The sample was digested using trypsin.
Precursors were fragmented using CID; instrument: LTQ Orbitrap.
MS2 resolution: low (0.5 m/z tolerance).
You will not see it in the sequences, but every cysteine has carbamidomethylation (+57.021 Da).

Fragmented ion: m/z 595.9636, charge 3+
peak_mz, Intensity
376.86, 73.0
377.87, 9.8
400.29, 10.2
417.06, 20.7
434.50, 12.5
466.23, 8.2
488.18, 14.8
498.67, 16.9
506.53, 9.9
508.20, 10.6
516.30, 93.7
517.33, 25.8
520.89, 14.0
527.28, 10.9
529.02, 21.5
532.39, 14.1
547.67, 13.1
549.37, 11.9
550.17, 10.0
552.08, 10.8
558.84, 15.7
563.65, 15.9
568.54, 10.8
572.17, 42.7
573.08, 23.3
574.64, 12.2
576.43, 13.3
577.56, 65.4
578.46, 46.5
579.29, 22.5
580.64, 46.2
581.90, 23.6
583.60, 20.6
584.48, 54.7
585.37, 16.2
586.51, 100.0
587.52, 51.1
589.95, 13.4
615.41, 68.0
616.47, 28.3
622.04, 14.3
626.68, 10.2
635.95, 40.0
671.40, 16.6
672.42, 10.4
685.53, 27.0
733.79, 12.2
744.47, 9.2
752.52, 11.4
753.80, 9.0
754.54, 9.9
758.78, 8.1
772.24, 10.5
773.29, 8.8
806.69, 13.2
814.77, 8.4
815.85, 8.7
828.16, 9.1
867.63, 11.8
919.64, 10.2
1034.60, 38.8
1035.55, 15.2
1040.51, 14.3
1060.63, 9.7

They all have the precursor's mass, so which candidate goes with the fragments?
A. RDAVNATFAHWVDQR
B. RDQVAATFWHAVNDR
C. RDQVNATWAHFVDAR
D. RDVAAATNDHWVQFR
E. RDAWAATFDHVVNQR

E, that is, RDAWAATFDHVVNQR. Counting the matched b and y ions gives 6 for A, 5 for B, 7 for C, 7 for D and 18 for E.

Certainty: 99%
Peak annotations:
ion	m/z
b10^2	586.51
y4	516.30
y6^2	376.86
y5	615.41
b11^2	635.95
b9	1034.60
y5 iso1	616.47
b12^2	685.53
y4 iso1	517.33
y3	417.06
b6	671.40
b9 iso1	1035.55
b14^2 or y14-18^2	806.69
y7^2	434.50
y7	867.63
y6	752.52